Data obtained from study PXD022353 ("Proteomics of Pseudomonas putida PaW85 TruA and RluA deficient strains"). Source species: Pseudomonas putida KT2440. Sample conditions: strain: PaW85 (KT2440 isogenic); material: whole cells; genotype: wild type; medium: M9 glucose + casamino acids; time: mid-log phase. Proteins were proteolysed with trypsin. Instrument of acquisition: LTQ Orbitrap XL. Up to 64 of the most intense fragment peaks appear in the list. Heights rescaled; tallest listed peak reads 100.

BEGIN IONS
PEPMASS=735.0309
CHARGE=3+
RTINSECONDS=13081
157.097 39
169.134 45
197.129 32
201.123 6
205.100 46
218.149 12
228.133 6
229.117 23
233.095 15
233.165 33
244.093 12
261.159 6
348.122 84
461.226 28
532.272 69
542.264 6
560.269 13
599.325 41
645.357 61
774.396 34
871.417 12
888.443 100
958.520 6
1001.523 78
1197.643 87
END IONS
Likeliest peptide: TMDLVEESTPVLNELANEAK
Confidence: very strong, 99%
Mods: none; Intensity explained: 87%; Bond coverage: 10 of 19; Source protein: Protein phosphatase CheZ (cheZ, Q88EW3); Protein's organism: Pseudomonas putida; Neutral mass: 2202.071 Da
Labelled peaks:
169.134: int(PV-28)
197.129: int(PV)
201.123: y2-17
205.100: a2
218.149: y2
228.133: int(LN)
229.117: int(DL)
233.095: b2
244.093: int(NE)
348.122: b3
532.272: y5
542.264: b5-18
560.269: b5
599.325: y11^2
645.357: y6
774.396: y7
871.417: y8-17
888.443: y8
1001.523: y9
1197.643: y11